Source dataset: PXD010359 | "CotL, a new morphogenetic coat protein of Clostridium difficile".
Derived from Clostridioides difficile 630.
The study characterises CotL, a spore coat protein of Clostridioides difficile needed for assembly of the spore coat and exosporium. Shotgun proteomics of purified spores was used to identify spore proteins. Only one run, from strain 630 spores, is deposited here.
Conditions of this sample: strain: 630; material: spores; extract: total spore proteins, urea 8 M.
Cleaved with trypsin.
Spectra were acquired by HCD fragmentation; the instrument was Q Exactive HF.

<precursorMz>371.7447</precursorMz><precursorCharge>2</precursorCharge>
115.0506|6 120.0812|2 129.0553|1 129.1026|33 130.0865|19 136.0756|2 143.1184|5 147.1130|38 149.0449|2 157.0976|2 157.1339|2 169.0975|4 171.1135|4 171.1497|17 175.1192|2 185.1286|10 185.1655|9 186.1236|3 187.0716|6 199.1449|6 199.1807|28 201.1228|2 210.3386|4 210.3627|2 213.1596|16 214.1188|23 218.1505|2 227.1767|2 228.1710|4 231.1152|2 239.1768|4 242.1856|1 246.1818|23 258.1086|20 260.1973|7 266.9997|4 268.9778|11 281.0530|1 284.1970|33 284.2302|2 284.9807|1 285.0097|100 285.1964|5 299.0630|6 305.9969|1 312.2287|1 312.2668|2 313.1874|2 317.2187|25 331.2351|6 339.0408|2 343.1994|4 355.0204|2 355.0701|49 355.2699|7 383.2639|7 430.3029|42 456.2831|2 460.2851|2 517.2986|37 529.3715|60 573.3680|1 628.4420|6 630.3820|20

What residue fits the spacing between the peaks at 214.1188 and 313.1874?
Measured gap 99.0686 versus residue mass 99.0684: a match to valine (V).

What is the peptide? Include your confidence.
{"GGVVLAVK": 0.99}

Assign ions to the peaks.
ion	m/z
b(2)	115.0506
y(1)-18	129.1026
y(1)-17	130.0865
y(1)	147.1130
a(3)	186.1236
b(3)	214.1188
y(2)-18	228.1710
y(2)	246.1818
internal VVL	312.2287
b(4)	313.1874
y(3)	317.2187
internal VVLA	383.2639
y(4)	430.3029
y(5)	529.3715
y(6)	628.4420
Likely co-fragmented peptide: LLGEALK/2 at m/z 372.24, with b(2) 227.1767, y(2) 260.1973, b(3) 284.1970, y(3) 331.2351, y(5) 517.2986, y(6) 630.3820